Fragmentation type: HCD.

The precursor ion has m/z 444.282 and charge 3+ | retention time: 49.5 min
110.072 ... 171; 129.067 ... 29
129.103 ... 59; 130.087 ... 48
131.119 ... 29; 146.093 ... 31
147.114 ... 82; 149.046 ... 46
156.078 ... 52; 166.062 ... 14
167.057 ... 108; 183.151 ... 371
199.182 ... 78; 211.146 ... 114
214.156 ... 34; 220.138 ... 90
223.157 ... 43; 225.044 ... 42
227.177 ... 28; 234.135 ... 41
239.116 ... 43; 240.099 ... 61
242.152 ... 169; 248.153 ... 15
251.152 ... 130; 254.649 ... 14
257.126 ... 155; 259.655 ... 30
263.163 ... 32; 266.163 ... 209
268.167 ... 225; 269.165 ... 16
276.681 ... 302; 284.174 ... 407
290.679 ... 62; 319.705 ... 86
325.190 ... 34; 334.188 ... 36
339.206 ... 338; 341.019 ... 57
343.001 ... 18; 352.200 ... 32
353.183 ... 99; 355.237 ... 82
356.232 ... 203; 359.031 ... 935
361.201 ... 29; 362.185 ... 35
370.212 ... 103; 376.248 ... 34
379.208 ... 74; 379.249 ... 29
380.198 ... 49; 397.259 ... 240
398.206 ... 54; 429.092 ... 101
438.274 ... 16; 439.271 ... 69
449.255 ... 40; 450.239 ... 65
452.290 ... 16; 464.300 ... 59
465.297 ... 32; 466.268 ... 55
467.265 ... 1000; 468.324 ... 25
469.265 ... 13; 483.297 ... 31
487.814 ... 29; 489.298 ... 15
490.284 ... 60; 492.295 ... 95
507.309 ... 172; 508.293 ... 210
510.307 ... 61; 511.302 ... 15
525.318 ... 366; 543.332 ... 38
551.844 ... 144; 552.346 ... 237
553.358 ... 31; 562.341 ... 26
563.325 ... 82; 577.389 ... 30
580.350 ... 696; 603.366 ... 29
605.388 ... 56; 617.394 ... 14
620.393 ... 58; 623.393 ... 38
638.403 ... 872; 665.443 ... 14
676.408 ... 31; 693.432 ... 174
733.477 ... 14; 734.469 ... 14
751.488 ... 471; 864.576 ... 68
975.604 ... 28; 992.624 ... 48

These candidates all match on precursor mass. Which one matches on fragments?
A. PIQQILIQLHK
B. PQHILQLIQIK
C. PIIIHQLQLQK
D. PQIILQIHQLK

Which one? A, PIQQILIQLHK.

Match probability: 0.99
Explained peaks: 467.265 b4; 638.403 y5; 580.350 b5; 751.488 y6; 284.174 y2; 183.151 a2; 525.318 y4; 339.206 b3; 397.259 y3; 508.293 y4-NH3; 266.163 y2-H2O; 693.432 b6; 507.309 y4-H2O; 110.072 imm. H; 242.152 internal-IQ; 257.126 internal-QQ; 251.152 internal-LH; 211.146 b2; 370.212 internal-IQQ; 492.295 internal-IQLH; 319.705 y5^2; 355.237 internal-QIL; 563.325 b5-NH3; 147.114 y1; 199.182 internal-IL-CO; 439.271 a4; 864.576 y7; 450.239 b4-NH3; 129.103 y1-H2O; 130.087 y1-NH3; 992.624 y8; 223.157 internal-LH-CO; 449.255 b4-H2O; 214.156 internal-IQ-CO; 376.248 y6^2; 263.163 y4^2; 483.297 internal-IQQI; 676.408 b6-NH3; 379.249 y3-H2O; 227.177 internal-IL; 975.604 y8-NH3; 562.341 b5-H2O; 468.324 internal-QILI; 438.274 precursor-H2O^3; 254.649 y4-NH3^2; 665.443 a6; 617.394 y10^2